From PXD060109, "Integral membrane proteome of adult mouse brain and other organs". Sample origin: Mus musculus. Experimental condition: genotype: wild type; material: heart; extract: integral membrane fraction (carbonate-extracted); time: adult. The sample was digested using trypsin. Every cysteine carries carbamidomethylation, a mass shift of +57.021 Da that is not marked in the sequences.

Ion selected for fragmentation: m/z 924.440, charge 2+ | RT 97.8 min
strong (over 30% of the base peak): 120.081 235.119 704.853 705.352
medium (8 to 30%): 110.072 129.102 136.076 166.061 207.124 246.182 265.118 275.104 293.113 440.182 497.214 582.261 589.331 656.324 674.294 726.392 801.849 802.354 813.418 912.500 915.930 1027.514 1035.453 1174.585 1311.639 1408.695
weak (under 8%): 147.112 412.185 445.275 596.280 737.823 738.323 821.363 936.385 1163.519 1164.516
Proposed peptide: [Formyl]-TYFPHFDVSHGSAQVK
Probability correct: 80%
Runners-up: T[Formyl]YFPHFDVSHGSAQVK [10%]
The fragments leave the site open.
Measured neutral mass: 1846.865 Da
Marked peaks for the first candidate:
m/z 110.072: imm H
m/z 120.081: imm F
m/z 129.102: y1-H2O
m/z 136.076: imm Y
m/z 147.112: y1
m/z 207.124: internal PH-CO
m/z 235.119: internal PH
m/z 246.182: y2
m/z 265.118: a2
m/z 275.104: b2-H2O
m/z 293.113: b2
m/z 412.185: a3
m/z 440.182: b3
m/z 445.275: y4
m/z 497.214: internal PHFD
m/z 589.331: y6
m/z 596.280: internal PHFDV
m/z 656.324: y12++
m/z 674.294: b5
m/z 704.853: y13++
m/z 705.352: y13++ isotope
m/z 726.392: y7
m/z 737.823: b13++
m/z 738.323: b13++ isotope
m/z 801.849: b14++
m/z 802.354: b14++ isotope
m/z 813.418: y8
m/z 821.363: b6
m/z 912.500: y9
m/z 915.930: prec-NH3++
m/z 936.385: b7
m/z 1027.514: y10
m/z 1035.453: b8
m/z 1174.585: y11
m/z 1311.639: y12
m/z 1408.695: y13